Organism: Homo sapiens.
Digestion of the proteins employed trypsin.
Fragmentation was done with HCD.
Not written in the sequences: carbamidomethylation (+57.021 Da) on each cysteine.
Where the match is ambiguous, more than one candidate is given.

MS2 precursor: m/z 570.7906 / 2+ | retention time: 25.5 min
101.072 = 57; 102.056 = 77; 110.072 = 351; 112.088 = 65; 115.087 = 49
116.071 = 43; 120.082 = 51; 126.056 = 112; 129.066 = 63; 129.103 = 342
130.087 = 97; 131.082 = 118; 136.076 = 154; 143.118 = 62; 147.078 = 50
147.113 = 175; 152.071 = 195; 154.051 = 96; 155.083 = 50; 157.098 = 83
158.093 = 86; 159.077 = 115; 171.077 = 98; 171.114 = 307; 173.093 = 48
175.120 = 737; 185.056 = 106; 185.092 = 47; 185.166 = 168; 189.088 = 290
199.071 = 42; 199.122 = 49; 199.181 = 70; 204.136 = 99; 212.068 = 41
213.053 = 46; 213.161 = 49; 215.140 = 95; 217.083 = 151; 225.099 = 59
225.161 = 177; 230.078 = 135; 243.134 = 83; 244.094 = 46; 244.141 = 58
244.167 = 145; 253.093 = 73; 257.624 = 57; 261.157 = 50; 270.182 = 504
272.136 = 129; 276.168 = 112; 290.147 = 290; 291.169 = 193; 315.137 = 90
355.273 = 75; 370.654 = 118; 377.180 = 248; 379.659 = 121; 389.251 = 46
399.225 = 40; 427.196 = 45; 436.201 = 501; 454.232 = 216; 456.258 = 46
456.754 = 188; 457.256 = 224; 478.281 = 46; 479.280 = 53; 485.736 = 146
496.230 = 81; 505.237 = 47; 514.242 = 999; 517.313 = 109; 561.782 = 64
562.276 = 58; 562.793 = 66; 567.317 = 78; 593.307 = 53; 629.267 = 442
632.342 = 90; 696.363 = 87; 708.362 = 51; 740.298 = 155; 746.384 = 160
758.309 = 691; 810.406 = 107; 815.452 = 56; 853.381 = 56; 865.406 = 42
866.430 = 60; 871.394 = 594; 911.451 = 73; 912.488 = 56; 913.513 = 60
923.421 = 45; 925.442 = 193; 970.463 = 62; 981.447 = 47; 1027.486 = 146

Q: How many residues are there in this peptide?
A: Number of residues: 10.

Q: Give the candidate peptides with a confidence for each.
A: LGVIEDHSN[Deamidated]R (99%)

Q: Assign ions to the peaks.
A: E immonium (102.056), H immonium (110.072), R-NH3 immonium (112.088), internal GV-CO (129.103), a2 (143.118), internal GV (157.098), y1-NH3 (158.093), b2 (171.114), y1 (175.120), internal VI-CO (185.166), internal VI (213.161), internal IE-CO (215.140), internal HS (225.099), internal IE (243.134), internal DH (253.093), b3 (270.182), y2-H2O (272.136), y2 (290.147), y5 2+ (315.137), y6-H2O 2+ (370.654), y3 (377.180), y6 2+ (379.659), internal GVIE (399.225), y7-H2O 2+ (427.196), y7 2+ (436.201), y8 2+ (485.736), y4-H2O (496.230), y9-H2O 2+ (505.237), y4 (514.242), parent-H2O 2+ (561.782), parent-NH3 2+ (562.276), y5 (629.267), y6-H2O (740.298), b7-H2O (746.384), y6 (758.309), y7-H2O (853.381), y7 (871.394), y8 (970.463), y9 (1027.486)

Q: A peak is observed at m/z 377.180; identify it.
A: Identity of m/z 377.180: y3 - the last 3 residues (SNR), charge 1+.

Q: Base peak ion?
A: m/z 514.242 = y4; the last 4 residues (HSNR), charge 1+.

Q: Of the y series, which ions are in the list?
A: y1, y2, y3, y4, y5, y6, y7, y8 and y9.

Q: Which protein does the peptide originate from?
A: Putative endoplasmin-like protein (HSP90B2P, Q58FF3), residues 151 to 160; it is shared, with other genes numbering 1.